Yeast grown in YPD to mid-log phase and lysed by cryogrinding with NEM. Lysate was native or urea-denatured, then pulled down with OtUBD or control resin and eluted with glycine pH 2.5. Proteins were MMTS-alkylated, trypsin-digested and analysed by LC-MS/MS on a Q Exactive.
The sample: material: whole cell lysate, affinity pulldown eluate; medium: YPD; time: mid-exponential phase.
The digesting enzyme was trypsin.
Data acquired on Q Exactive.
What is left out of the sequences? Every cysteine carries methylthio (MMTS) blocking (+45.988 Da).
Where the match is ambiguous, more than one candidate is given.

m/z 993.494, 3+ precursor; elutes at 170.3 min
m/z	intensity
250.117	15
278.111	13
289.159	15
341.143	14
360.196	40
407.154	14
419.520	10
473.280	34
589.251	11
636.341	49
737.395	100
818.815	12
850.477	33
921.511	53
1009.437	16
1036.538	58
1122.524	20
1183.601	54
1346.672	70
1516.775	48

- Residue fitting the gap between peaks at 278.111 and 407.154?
  Between the peaks lies a gap of 129.043, matching glutamate (E), for which the residue mass is 129.043.

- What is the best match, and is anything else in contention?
  NYESLSSLDPENIGLYFDALTYIANR, probability 0.90

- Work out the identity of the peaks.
  - a2, 250.117
- b2, 278.111
- y2, 289.159
- PEN internal, 341.143
- y3, 360.196
- b3, 407.154
- y4, 473.280
- b5-H2O, 589.251
- y5, 636.341
- y6, 737.395
- y7, 850.477
- y8, 921.511
- b9, 1009.437
- y9, 1036.538
- y10, 1183.601
- y11, 1346.672
- y13, 1516.775